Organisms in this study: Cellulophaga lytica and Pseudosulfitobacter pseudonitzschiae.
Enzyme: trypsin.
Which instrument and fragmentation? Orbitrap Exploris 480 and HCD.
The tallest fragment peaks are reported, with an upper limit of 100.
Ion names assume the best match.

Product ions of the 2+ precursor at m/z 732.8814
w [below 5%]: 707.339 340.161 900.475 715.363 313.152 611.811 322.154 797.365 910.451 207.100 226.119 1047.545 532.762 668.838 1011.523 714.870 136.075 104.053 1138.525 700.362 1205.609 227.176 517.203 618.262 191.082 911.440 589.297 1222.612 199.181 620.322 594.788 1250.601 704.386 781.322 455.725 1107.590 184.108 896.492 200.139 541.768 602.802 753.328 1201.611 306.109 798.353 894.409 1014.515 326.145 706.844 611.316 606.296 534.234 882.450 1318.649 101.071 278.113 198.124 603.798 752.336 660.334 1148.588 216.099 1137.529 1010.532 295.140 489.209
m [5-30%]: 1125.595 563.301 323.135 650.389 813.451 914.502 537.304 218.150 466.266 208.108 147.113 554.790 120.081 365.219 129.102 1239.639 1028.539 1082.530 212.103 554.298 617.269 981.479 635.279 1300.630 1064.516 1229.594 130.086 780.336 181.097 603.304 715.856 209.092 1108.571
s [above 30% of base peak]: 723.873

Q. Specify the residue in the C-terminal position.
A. It is lysine (K).

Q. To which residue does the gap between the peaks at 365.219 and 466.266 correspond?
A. A gap of 101.047 fits threonine (T), residue mass 101.048.

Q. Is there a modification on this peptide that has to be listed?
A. Modifications to report: none.

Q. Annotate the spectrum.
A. 101.07 is a1; 120.08 is immonium F; 129.10 is y1-H2O; 130.09 is y1-NH3; 136.08 is immonium Y; 147.11 is y1; 184.11 is int. PN-CO; 198.12 is a2; 200.14 is y2-H2O; 208.11 is b2-H2O; 209.09 is b2-NH3; 212.10 is int. PN; 216.10 is int. NT; 218.15 is y2; 226.12 is b2; 295.14 is int. PNT-H2O; 313.15 is int. PNT; 322.15 is b3-H2O; 323.14 is b3-NH3; 326.15 is int. NPN; 340.16 is b3; 365.22 is y3; 466.27 is y4; 534.23 is b5-NH3; 537.30 is y5; 554.30 is y10-H2O++; 554.79 is y10-NH3++; 563.30 is y10++; 589.30 is int. PNTYL; 611.32 is y11-H2O++; 611.81 is y11-NH3++; 620.32 is y11++; 635.28 is b6-NH3; 650.39 is y6; 660.33 is y12-NH3++; 723.87 is precursor-H2O++; 797.37 is b7-H2O; 813.45 is y7; 896.49 is y8-H2O; 910.45 is b8-H2O; 914.50 is y8; 981.48 is b9-H2O; 1010.53 is y9-H2O; 1011.52 is y9-NH3; 1028.54 is y9; 1082.53 is b10-H2O; 1107.59 is y10-H2O; 1108.57 is y10-NH3; 1125.60 is y10; 1222.61 is y11-NH3; 1229.59 is b11-H2O; 1239.64 is y11; 1300.63 is b12-H2O; 1318.65 is b12

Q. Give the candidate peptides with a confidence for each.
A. QPNPNTYLATFAK
Conf.: 0.99

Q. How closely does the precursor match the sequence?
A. The calculated m/z comes out at 732.8777, for an error of +5.0 ppm.

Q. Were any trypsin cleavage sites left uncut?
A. Count: 0.